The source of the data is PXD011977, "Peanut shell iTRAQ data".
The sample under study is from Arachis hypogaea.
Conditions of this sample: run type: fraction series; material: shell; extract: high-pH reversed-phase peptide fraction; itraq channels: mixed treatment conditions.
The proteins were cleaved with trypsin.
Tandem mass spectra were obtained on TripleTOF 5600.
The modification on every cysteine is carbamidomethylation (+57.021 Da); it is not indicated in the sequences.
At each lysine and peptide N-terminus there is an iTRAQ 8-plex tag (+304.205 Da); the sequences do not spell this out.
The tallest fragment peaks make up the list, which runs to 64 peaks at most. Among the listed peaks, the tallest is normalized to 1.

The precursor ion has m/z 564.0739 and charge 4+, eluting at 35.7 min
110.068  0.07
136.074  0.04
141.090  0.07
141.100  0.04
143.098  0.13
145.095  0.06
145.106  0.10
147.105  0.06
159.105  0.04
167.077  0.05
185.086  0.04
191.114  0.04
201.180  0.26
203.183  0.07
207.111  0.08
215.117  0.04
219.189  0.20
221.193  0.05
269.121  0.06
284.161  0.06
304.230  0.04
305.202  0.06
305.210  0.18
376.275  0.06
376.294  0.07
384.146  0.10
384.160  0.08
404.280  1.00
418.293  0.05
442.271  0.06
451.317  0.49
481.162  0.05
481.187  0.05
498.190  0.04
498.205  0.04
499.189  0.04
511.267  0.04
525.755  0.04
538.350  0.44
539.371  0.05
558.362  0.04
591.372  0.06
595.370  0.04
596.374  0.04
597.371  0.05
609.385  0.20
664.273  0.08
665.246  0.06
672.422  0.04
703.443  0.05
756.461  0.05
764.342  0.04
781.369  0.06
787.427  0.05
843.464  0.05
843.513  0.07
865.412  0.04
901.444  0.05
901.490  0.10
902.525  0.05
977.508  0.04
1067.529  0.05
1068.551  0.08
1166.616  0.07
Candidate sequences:
  VPGNDNPSVLISFASK (high)
Modifications: only the fixed ones; Explained intensity: 43%; Cleavages seen: 7 of 15; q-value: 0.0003
Annotated peaks: 284.161 is PSV internal, 305.202 is y3^2, 404.280 is b1, 451.317 is y1, 538.350 is y2, 558.362 is b3, 591.372 is y3-18, 609.385 is y3, 756.461 is y4, 787.427 is b5, 1067.529 is b8-18, 1166.616 is b9-18